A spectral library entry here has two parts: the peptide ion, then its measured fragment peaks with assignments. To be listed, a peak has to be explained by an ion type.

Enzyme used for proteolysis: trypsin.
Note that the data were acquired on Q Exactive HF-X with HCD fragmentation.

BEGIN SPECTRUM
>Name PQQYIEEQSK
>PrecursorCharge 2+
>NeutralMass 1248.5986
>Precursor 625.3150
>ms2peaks
1) (101.072 : 997) [Q immonium]
2) (102.057 : 661) [E immonium]
3) (129.104 : 4580) [y1-H2O]
4) (130.088 : 1124) [y1-NH3]
5) (136.077 : 1062) [Y immonium]
6) (147.115 : 1786) [y1]
7) (198.127 : 3138) [a2]
8) (216.139 : 532) [y2-H2O]
9) (226.122 : 10000) [b2]
10) (234.148 : 1653) [y2]
11) (240.101 : 571) [int EQ-H2O]
12) (257.129 : 878) [int QQ]
13) (258.113 : 438) [int EQ]
14) (345.183 : 687) [y3-NH3]
15) (354.182 : 2912) [b3]
16) (362.210 : 881) [y3]
17) (473.245 : 563) [y4-H2O]
18) (491.254 : 2398) [y4]
19) (517.247 : 1735) [b4]
20) (567.781 : 1859) [y9-H2O²⁺]
21) (616.308 : 824) [p-H2O²⁺]
22) (616.805 : 3443) [p-NH3²⁺]
23) (620.297 : 3082) [y5]
24) (630.334 : 646) [b5]
25) (733.383 : 2707) [y6]
26) (759.380 : 486) [b6]
27) (896.447 : 3921) [y7]
28) (1006.491 : 993) [y8-H2O]
29) (1007.488 : 2983) [y8-NH3]
30) (1024.508 : 4572) [y8]
31) (1135.538 : 1214) [y9-NH3]
END SPECTRUM
Match confidence: very high

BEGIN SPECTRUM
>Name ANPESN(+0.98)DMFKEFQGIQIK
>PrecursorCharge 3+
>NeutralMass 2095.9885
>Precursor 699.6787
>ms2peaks
1) (101.072 : 1247) [Q immonium]
2) (102.057 : 837) [E immonium]
3) (120.083 : 8306) [F immonium]
4) (129.104 : 9571) [y1-H2O]
5) (130.088 : 1513) [y1-NH3]
6) (147.115 : 4214) [y1]
7) (158.094 : 891) [a2]
8) (169.063 : 2800) [b2-NH3]
9) (186.090 : 4814) [b2]
10) (260.200 : 2152) [y2]
11) (314.138 : 1427) [int PES]
12) (388.258 : 1167) [y3]
13) (429.168 : 879) [int PESN(+0.98)]
14) (544.194 : 1058) [int PESN(+0.98)D]
15) (545.823 : 709) [y9²⁺]
16) (558.371 : 1759) [y5]
17) (619.356 : 666) [y10²⁺]
18) (637.985 : 10000) [y16³⁺]
19) (684.880 : 1149) [y11²⁺]
20) (686.434 : 844) [y6]
21) (742.397 : 1923) [y12²⁺]
22) (799.909 : 1876) [y13²⁺]
23) (833.502 : 1782) [y7]
24) (843.425 : 6544) [y14²⁺]
25) (898.939 : 985) [y15-H2O²⁺]
26) (907.947 : 2089) [y15²⁺]
27) (956.475 : 5186) [y16²⁺]
28) (962.548 : 1782) [y8]
29) (1090.647 : 995) [y9]
END SPECTRUM
Match confidence: very high

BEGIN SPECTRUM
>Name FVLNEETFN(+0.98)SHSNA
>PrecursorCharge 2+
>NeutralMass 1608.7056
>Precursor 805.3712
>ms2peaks
1) (110.073 : 933) [H immonium]
2) (120.083 : 7910) [F immonium]
3) (219.152 : 10000) [a2]
4) (247.147 : 9524) [b2]
5) (357.182 : 940) [int LNE]
6) (360.236 : 1202) [b3]
7) (428.195 : 1547) [y4]
8) (457.251 : 432) [b4-NH3]
9) (497.223 : 670) [y5-H2O]
10) (515.228 : 2237) [y5]
11) (612.251 : 500) [y6-H2O]
12) (630.255 : 3305) [y6]
13) (777.328 : 2069) [y7]
14) (878.380 : 2874) [y8]
15) (1007.425 : 2151) [y9]
16) (1136.477 : 1443) [y10]
17) (1233.474 : 634) [y11-NH3]
18) (1250.505 : 2332) [y11]
19) (1346.577 : 884) [y12-NH3]
20) (1363.594 : 2393) [y12]
END SPECTRUM
Match confidence: very high